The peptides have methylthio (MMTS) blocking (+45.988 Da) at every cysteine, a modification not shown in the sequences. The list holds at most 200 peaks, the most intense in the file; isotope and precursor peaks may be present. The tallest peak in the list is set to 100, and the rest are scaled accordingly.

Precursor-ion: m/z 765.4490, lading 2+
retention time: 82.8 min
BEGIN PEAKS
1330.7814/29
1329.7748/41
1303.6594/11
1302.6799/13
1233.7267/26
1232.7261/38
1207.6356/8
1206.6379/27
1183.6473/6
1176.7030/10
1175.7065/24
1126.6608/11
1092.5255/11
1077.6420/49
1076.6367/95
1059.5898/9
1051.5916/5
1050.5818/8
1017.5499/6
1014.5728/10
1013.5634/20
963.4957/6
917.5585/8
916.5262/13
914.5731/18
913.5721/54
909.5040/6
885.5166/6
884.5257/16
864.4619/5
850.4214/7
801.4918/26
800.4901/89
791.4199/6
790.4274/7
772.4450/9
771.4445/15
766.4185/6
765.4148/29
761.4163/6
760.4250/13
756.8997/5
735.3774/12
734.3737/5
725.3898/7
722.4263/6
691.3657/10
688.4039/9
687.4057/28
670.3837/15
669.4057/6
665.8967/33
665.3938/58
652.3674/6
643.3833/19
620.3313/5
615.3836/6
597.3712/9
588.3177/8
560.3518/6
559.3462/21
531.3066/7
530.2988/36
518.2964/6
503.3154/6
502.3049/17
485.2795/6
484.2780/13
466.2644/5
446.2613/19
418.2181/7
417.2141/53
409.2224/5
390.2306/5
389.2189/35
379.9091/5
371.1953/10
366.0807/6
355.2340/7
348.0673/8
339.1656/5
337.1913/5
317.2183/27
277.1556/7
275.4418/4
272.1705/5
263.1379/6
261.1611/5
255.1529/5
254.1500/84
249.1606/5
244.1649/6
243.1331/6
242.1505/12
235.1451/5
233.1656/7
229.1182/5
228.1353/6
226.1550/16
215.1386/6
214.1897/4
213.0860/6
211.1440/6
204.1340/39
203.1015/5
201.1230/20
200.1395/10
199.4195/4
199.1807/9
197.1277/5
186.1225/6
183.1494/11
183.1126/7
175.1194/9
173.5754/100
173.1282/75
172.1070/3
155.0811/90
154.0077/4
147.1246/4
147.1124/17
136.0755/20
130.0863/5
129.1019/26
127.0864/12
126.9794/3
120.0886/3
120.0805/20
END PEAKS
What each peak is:
* 127.0864 = PG-CO internal
* 129.1019 = y1-H2O
* 130.0863 = y1-NH3
* 136.0755 = imm. Y
* 147.1124 = y1
* 155.0811 = PG internal
* 173.1282 = a2
* 183.1126 = b2-H2O
* 186.1225 = y2-H2O
* 197.1277 = VP internal
* 201.1230 = b2
* 204.1340 = y2
* 215.1386 = LE-CO internal
* 235.1451 = VY-CO internal
* 242.1505 = LQ internal
* 243.1331 = LE internal
* 249.1606 = YI-CO internal
* 254.1500 = VPG internal
* 255.1529 = VPG internal 13C
* 263.1379 = VY internal
* 277.1556 = YI internal
* 317.2183 = y3
* 337.1913 = b4-H2O
* 355.2340 = ILQ internal
* 371.1953 = QLE internal
* 417.2141 = PGVY internal
* 418.2181 = PGVY internal 13C
* 446.2613 = y4
* 484.2780 = LQLE internal
* 485.2795 = LQLE internal 13C
* 518.2964 = YILQ internal
* 530.2988 = PGVYI internal
* 531.3066 = PGVYI internal 13C
* 559.3462 = y5
* 560.3518 = y5 13C
* 643.3833 = PGVYIL internal
* 665.3938 = y12++
* 665.8967 = y12++ 13C
* 670.3837 = y6-NH3
* 687.4057 = y6
* 688.4039 = y6 13C
* 800.4901 = y7
* 801.4918 = y7 13C
* 913.5721 = y8
* 914.5731 = y8 13C
* 1076.6367 = y9
* 1077.6420 = y9 13C
* 1175.7065 = y10
* 1176.7030 = y10 13C
* 1232.7261 = y11
* 1233.7267 = y11 13C
* 1329.7748 = y12
* 1330.7814 = y12 13C
Best match: TVPGVYILQLEIGK 99%
Precursor error: -2.0 ppm | Cleavages seen: 12 of 13 | Residues whose order the peaks leave open: T1-V2

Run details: Sample species: Mus musculus. Sample conditions: material: lacrimal gland; strain: BALB/c; health: healthy control; time: 38 weeks of age; extract: urea lysate, S-Trap tryptic digest. Digested with trypsin. These are HCD spectra acquired on Orbitrap Fusion ETD.